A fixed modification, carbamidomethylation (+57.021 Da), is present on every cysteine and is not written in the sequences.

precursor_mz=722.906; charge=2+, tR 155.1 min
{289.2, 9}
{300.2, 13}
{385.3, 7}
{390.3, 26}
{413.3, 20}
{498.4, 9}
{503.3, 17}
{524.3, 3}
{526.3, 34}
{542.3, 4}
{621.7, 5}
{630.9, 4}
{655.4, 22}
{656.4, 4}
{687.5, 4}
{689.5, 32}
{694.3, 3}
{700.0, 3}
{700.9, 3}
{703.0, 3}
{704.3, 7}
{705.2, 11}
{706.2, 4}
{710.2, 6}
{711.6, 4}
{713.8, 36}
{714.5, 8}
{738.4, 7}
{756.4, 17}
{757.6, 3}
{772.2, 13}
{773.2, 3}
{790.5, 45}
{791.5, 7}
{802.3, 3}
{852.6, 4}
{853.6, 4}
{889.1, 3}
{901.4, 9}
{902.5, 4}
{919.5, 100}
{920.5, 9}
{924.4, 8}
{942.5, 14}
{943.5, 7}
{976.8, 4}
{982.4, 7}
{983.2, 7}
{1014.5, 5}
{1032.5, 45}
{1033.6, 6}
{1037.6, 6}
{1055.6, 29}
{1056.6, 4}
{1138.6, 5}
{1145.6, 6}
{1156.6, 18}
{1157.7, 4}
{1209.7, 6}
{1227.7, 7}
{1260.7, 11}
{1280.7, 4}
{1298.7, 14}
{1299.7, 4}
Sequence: ALDLLETWITAAK
Confidence: very high, 99%
PTMs: none; Elemental formula: C67H109N15O20; Share of listed intensity explained: 85%; Bonds covered: 12 of 12; From protein: 28S ribosomal protein S27, mitochondrial (A0A8W8ICR8); Protein positions: 280-292; Species: Magallana gigas; Order not fixed by the main ion series: none
Peak identities: 919.5 y8, 1032.5 y9, 790.5 y7, 713.8 precursor-H2O++, 526.3 b5, 689.5 y6, 1055.6 b9, 390.3 y4, 655.4 b6, 413.3 b4, 1156.6 b10, 756.4 b7, 503.3 y5, 942.5 b8, 1298.7 b12, 300.2 b3, 1260.7 y11, 498.4 a5, 920.5 y8 isotope, 289.2 y3, 901.4 y8-H2O, 924.4 b8-H2O, 385.3 a4, 1227.7 b11, 943.5 b8 isotope, 791.5 y7 isotope, 738.4 b7-H2O, 1033.6 y9 isotope, 1145.6 y10, 1037.6 b9-H2O, 1209.7 b11-H2O, 1014.5 y9-H2O, 1138.6 b10-H2O, 1056.6 b9 isotope, 630.9 y11++, 656.4 b6 isotope, 1280.7 b12-H2O, 687.5 y12++, 1157.7 b10 isotope, 1299.7 b12 isotope, 757.6 b7 isotope

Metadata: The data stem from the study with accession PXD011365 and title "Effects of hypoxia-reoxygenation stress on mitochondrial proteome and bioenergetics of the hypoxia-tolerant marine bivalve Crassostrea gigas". Species sampled: Magallana gigas. Gill mitochondria isolated; total proteins separated by 1D PAGE and in-gel trypsin digested (LTQ Orbitrap Classic), or phosphoproteins enriched with Pro-Q Diamond, short 1D PAGE cleanup, in-gel digestion, StageTips; C18 nanoLC, data-dependent CID MS/MS on LTQ Orbitrap Velos. Experimental condition: material: gill mitochondria; extract: phosphoprotein-enriched mitochondrial proteins. Protease for the digest: trypsin. MS2 fragmentation method: CID. Fragment tolerance: 0.5 m/z.